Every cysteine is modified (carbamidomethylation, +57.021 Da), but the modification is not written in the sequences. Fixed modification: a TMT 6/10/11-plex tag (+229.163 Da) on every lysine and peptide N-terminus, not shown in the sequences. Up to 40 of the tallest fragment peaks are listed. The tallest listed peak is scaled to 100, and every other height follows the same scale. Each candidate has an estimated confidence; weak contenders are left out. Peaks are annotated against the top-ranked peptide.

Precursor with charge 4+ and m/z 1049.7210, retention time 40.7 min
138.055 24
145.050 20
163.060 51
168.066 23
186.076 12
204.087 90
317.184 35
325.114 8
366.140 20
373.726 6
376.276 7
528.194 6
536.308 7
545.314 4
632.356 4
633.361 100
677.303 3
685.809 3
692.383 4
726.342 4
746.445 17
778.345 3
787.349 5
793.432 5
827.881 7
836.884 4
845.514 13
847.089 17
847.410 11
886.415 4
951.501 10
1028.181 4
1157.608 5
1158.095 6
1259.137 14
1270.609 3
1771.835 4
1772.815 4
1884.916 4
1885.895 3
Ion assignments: y1 at 376.276; y2 at 536.308; y3 at 633.361; y3^2+ at 317.184; y4 at 746.445; y4^2+ at 373.726; y5 at 845.514; b3 at 545.314; b4 at 692.383; b5 at 793.432; oxonium HexNAc fragment at 138.055; oxonium HexNAc-2H2O at 168.066; oxonium HexNAc-H2O at 186.076; oxonium HexNAc at 204.087; oxonium HexHexNAc at 366.140; oxonium Hex2HexNAc at 528.194; Y0^2+ at 1157.608; Y1^2+ at 1259.137
Proposed peptides:
1) SVEFTSCNDTVVIPCK with an N-glycan of about 1882 Da, composition not settled - 90%
Precursor neutral mass: 4194.855 Da

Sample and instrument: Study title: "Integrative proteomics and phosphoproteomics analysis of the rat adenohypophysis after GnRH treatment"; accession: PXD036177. The sample material stems from Rattus norvegicus. The digest was prepared with trypsin. Instrument and fragmentation method: Q Exactive HF, HCD.